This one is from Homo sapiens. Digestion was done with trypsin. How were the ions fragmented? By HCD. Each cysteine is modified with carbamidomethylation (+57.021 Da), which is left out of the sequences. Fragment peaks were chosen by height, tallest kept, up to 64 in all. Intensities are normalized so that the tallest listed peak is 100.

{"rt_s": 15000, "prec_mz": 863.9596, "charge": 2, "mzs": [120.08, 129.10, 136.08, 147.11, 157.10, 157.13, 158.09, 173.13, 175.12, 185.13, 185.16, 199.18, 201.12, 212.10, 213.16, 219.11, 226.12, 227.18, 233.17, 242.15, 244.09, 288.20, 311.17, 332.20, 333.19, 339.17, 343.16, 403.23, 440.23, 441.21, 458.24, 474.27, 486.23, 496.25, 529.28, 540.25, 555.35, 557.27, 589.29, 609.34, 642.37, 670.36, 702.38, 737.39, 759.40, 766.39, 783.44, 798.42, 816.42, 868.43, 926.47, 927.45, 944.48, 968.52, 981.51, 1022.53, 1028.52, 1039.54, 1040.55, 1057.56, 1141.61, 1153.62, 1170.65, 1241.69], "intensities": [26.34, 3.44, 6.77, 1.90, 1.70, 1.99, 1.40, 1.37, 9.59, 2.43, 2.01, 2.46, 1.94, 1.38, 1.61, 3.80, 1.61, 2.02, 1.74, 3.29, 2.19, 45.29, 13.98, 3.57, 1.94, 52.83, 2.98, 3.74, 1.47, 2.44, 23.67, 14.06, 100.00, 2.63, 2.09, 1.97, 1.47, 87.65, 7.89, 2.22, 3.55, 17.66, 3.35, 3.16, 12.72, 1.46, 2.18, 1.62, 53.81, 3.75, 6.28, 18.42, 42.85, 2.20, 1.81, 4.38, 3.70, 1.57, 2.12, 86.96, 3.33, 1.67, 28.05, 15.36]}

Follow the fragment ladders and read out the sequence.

Taking the precursor at m/z 863.9596 with its charge of 2+, we get a neutral mass of 1725.905 Da.

Start at 19.018 (water plus a proton) and follow the y series from the C-terminus:
y1 175.12: +156.10 = R
y2 288.20: +113.08 = L/I
y3 403.23: +115.03 = D
y4 474.27: +71.04 = A
y5 589.29: +115.02 = D
y6 702.38: +113.09 = L/I
y7 759.40: +57.02 = G
y8 816.42: +57.02 = G
y9 944.48: +128.06 = Q
y10 1057.56: +113.08 = L/I
y11 1170.65: +113.09 = L/I
y12 1241.69: +71.04 = A
Interval from the last y ion to the full peptide (MH+): 485.22 = residues left unassigned

b series, read from the N-terminus, beginning at a proton (1.007):
b 339.17: +338.16 = residues left unassigned
b 486.23: +147.06 = F
b 557.27: +71.04 = A
b 670.36: +113.09 = L/I
b 783.44: +113.08 = L/I
b 968.52: +185.08 = maybe A + N, or G + Q; order not shown

So far the sequence reads [338.16]FALLQGGLDADLR, with masses in place of the unread parts. Mass does not tell L from I, so L stands for either.

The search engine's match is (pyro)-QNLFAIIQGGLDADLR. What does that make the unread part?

(pyro)-QNL accounts for the 338.16 gap (calc. 338.159).
Whole peptide: calculated 1725.905 Da, measured 1725.905.

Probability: 99%
Peak annotations: 120.08 Imm-F; 157.13 int AI-CO; 158.09 y1-NH3; 175.12 y1; 185.13 int AI; 199.18 int II-CO; 219.11 int FA; 227.18 int II; 242.15 int IQ; 288.20 y2; 311.17 a3; 332.20 int LFA; 339.17 b3; 343.16 int GGLD; 403.23 y3; 458.24 a4; 474.27 y4; 486.23 b4; 529.28 a5; 540.25 b5-NH3; 557.27 b5; 589.29 y5; 670.36 b6; 702.38 y6; 759.40 y7; 783.44 b7; 798.42 y8-H2O; 816.42 y8; 926.47 y9-H2O; 927.45 y9-NH3; 944.48 y9; 968.52 b9; 1057.56 y10; 1153.62 y11-NH3; 1170.65 y11; 1241.69 y12